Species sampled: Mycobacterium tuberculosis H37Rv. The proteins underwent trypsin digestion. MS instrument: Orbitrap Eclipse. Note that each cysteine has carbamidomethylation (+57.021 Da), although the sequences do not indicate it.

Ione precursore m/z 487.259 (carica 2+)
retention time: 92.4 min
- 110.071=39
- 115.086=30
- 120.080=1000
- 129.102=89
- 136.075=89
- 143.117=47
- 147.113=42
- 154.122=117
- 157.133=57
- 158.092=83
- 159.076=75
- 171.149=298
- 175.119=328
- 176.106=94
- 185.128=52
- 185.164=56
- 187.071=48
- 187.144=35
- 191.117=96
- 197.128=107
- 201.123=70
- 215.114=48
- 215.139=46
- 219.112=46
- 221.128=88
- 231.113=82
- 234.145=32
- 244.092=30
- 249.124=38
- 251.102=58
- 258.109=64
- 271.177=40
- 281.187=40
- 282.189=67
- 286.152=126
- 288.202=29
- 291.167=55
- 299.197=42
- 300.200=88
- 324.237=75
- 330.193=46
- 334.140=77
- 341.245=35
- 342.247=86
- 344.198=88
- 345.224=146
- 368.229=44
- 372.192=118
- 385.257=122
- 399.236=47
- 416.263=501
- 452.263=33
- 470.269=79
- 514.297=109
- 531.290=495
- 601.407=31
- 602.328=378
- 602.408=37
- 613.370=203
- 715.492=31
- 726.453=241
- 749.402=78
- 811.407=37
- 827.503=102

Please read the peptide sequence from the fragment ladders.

A precursor at m/z 487.259 with charge 2+ means a neutral mass of 972.503 Da.

The y-ion series, read from the C-terminus, with a start of 19.018 (water plus a proton):
y1 175.119: +156.101 = R
y2 288.202: +113.083 = L/I
y3 345.224: +57.022 = G
y4 416.263: +71.039 = A
y5 531.290: +115.027 = D
y6 602.328: +71.038 = A
y7 749.402: +147.074 = F
Subtracting the last y ion from MH+: 224.11 = possibly H + S

That gives (224.11 Da)FADAGLR; these steps do not settle the rest. L is written for L/I.

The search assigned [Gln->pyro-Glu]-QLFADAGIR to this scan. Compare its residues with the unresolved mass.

[Gln->pyro-Glu]-QL accounts for the 224.11 gap (calc. 224.116).
Whole peptide: calculated 972.503 Da, measured 972.503.

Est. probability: 0.99
Peak assignments:
ion	m/z
immonium F	120.080
y(4)+	416.263
y(5)+	531.290
y(6)+	602.328
y(1)+	175.119
y(3)+	345.224
b(3)+	372.192
a(2)+	197.128
FA-CO internal	191.117
a(3)+	344.198
y(1)-NH3+	158.092
y(7)+	749.402
FAD internal	334.140
AD-CO internal	159.076
ADA internal	258.109
AD internal	187.071
y(4)-NH3+	399.236
FA internal	219.112
y(2)-NH3+	271.177
DAG internal	244.092
y(2)+	288.202
Probable co-eluting peptide: FTLVEPLR, 2+, precursor 487.79. Ions: b(2)+ 249.124, y(3)+ 385.257, y(4)+ 514.297, y(5)+ 613.370, y(6)+ 726.453, y(7)+ 827.503